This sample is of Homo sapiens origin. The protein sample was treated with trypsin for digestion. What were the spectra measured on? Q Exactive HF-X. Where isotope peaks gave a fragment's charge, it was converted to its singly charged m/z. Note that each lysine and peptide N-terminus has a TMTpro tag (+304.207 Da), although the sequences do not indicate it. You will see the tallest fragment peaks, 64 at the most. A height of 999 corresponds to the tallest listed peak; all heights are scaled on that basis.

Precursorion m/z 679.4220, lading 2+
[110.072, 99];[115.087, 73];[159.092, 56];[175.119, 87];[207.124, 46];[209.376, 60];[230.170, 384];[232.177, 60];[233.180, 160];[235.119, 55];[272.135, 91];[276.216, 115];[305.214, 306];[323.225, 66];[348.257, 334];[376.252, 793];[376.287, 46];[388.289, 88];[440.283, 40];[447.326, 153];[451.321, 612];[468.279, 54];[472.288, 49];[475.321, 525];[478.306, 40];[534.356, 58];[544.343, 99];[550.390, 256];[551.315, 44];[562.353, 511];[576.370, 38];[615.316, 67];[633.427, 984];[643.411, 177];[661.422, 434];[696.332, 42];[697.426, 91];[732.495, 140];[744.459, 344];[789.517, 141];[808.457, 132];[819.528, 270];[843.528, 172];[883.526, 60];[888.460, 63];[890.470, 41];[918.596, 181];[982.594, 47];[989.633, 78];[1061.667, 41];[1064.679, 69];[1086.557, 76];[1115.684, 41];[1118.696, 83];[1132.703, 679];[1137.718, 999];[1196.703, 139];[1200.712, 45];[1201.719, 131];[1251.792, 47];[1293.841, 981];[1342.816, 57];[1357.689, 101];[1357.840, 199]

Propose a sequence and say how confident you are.
AVSVM(ox)VK
Estimated probability: 99%

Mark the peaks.
451.321 is y1, 550.390 is y2, 697.426 is y3, 883.526 is y5, 982.594 is y6, 376.252 is b1, 475.321 is b2, 562.353 is b3, 661.422 is b4, 808.457 is b5, 732.495 is y4-CH4SO, 819.528 is y5-CH4SO, 918.596 is y6-CH4SO, 544.343 is b3-H2O, 643.411 is b4-H2O, 744.459 is b5-CH4SO, 843.528 is b6-CH4SO, 348.257 is a1, 447.326 is a2, 534.356 is a3, 633.427 is a4, 1357.840 is prec, 305.214 is whole tag